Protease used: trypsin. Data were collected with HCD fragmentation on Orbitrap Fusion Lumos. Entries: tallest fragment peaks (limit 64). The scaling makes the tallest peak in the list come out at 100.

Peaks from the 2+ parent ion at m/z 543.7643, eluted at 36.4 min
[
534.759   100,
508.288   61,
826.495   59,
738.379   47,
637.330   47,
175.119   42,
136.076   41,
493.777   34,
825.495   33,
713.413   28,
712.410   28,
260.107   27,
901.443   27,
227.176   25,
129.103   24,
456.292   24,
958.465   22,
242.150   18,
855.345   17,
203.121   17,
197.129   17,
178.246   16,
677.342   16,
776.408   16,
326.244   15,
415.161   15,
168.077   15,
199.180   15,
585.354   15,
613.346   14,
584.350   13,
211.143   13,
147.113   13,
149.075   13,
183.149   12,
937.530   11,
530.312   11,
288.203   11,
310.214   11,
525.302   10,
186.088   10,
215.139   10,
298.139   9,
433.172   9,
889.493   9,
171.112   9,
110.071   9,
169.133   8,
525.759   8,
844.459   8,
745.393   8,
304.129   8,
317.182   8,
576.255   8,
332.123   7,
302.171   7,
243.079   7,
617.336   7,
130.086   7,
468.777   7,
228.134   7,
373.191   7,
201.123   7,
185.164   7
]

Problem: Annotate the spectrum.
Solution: 175.119 -> y1, 288.203 -> y2, 508.288 -> y4, 637.330 -> y5, 738.379 -> y6, 901.443 -> y7, 958.465 -> y8, 186.088 -> b2, 168.077 -> b2-H2O, 332.123 -> b3-NH3, 433.172 -> b4-NH3, 534.759 -> p-H2O(2+), 136.076 -> immonium Y

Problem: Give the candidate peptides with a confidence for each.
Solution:
- QGYTEGYLR | secure, 99%

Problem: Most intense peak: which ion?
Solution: That peak, m/z 534.759, is p-H2O(2+): the whole peptide after loss of water.